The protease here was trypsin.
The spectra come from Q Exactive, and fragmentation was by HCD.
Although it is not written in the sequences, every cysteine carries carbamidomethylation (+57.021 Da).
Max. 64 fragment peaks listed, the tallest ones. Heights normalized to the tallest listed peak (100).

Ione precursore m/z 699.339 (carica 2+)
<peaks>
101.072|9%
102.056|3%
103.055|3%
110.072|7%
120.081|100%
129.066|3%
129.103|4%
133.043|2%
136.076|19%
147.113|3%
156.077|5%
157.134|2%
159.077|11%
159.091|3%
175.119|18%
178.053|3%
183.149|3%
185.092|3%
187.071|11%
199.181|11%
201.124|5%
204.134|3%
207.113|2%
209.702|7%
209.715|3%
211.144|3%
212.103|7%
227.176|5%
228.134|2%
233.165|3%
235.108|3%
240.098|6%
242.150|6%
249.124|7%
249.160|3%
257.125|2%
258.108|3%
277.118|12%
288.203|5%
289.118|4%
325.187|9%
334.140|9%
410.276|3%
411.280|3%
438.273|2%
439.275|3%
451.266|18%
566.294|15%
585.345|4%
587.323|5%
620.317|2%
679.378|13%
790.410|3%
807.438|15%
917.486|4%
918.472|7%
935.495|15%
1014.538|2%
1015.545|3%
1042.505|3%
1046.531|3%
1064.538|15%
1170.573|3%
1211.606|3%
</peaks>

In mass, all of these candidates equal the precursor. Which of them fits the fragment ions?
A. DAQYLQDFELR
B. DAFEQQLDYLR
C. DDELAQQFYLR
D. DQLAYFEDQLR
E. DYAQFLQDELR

The answer is B, DAFEQQLDYLR.

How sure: 99%
Ion assignments:
- 120.081: imm F
- 136.076: imm Y
- 175.119: y1
- 451.266: y3
- 935.495: y7
- 807.438: y6
- 1064.538: y8
- 566.294: y4
- 679.378: y5
- 277.118: int(FE)
- 159.077: a2
- 187.071: b2
- 334.140: b3
- 101.072: imm Q
- 249.124: int(FE-CO)
- 918.472: y7-NH3
- 240.098: int(EQ-H2O)
- 242.150: int(QL)
- 288.203: y2
- 917.486: y7-H2O
- 1046.531: y8-H2O
- 1211.606: y9
- 102.056: imm E
- 790.410: y6-NH3
- 258.108: int(EQ)
- 257.125: int(QQ)